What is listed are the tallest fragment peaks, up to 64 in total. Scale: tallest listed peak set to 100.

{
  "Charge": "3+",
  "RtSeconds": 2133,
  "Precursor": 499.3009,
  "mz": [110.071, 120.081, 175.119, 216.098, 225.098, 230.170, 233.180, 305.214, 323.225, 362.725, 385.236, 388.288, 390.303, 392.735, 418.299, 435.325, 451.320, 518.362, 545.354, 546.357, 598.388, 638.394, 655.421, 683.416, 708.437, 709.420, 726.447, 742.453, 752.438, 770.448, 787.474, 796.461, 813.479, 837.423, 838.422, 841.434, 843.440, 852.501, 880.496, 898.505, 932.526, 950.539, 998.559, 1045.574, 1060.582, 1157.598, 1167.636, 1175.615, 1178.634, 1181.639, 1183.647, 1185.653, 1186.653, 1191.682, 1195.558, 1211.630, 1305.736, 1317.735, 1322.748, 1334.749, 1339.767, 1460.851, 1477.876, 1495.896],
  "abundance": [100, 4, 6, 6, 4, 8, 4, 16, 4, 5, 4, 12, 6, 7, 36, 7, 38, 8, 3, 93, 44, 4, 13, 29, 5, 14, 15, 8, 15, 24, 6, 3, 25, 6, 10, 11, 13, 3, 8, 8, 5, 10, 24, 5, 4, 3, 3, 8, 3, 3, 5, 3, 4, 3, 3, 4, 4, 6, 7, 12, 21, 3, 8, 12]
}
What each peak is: {"imm(H)": 110.07, "imm(F)": 120.08, "internal-SQ": 216.10, "internal-HS": 225.10, "intact tag": 305.21, "a1": 390.30, "b1": 418.30, "y1": 451.32, "a2": 518.36, "b2": 546.36, "y2": 598.39, "a3": 655.42, "b3": 683.42, "y3-H2O": 708.44, "y3-NH3": 709.42, "y3": 726.45, "a4": 742.45, "b4-H2O": 752.44, "b4": 770.45, "y4": 813.48, "b5-H2O": 880.50, "b5": 898.51, "y5-H2O": 932.53, "y5": 950.54, "b6": 1045.57, "y6-H2O": 1060.58, "prec": 1495.90}
Call: (+304.21)-LQHSQFK(+304.21)
Chance of being right: 0.99
Runners-up: -
PTMs: a TMTpro tag on the N-terminus and a TMTpro tag on K7
Formula: C56[13C]14H112N14[15N]4O17
Theoretical neutral mass: 1494.8804 Da
Precursor error: +0.3 ppm
Explained intensity: 70%
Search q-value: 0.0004
Observed mass: 1494.881 Da

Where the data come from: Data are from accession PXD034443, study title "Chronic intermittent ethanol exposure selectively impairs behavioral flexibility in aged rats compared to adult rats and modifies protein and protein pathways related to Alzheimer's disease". The biological source of the sample is Rattus norvegicus. Experimental condition: material: hippocampus; time: young adult (8 weeks old at start); tmt mix: ethanol gavage and water gavage rats; fraction: 13. Protease for the digest: trypsin. The instrument was Q Exactive HF.